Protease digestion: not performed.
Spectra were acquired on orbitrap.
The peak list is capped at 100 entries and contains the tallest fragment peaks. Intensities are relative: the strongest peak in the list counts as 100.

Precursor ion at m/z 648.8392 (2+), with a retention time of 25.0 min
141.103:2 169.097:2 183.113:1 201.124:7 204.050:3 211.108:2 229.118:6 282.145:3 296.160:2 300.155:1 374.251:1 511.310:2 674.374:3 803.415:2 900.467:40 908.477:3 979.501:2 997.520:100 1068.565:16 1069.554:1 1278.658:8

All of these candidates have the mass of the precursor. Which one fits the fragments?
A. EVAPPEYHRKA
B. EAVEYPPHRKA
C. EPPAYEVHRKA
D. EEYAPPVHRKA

Candidate A, EVAPPEYHRKA.

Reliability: 0.99
Peaks accounted for: 141.103 (internal AP-CO) | 169.097 (internal AP) | 201.124 (a(2)) | 211.108 (b(2)-H2O) | 229.118 (b(2)) | 282.145 (b(3)-H2O) | 300.155 (b(3)) | 374.251 (y(3)) | 511.310 (y(4)) | 674.374 (y(5)) | 803.415 (y(6)) | 900.467 (y(7)) | 979.501 (y(8)-H2O) | 997.520 (y(8)) | 1068.565 (y(9))